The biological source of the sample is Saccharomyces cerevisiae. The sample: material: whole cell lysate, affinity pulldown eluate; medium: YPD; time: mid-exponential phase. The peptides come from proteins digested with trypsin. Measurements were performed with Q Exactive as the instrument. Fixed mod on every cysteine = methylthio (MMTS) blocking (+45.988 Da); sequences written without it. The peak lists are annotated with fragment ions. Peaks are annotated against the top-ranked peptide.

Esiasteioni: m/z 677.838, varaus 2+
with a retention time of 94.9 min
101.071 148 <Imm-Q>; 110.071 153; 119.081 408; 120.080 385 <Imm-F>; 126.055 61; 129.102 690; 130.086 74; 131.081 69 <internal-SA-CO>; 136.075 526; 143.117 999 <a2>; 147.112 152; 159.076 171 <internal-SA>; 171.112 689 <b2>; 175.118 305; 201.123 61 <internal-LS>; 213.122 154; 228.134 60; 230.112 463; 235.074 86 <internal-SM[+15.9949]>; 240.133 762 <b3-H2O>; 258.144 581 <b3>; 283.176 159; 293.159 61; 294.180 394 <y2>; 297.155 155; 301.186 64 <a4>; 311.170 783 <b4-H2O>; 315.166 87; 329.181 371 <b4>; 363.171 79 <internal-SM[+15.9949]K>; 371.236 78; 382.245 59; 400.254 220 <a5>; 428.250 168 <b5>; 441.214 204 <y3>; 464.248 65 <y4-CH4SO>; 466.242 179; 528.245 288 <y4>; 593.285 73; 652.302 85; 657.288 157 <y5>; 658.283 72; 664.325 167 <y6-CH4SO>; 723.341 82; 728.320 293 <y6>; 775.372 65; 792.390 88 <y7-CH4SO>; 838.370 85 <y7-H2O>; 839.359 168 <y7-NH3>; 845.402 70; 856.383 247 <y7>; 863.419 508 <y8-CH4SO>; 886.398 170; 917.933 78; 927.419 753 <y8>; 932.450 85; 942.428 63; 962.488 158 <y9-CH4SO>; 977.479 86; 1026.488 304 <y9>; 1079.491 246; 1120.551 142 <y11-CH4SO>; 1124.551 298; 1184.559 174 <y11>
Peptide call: GLSAVAQAESM[+15.9949]KF
Match confidence: almost certain
Modifications: oxidation on M11
Chemical formula: C58H95N15O20S
Intensity explained: 65%
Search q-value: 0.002
Source protein: Small ribosomal subunit protein uS3 (RPS3, P05750)
Neutral mass: 1353.661 Da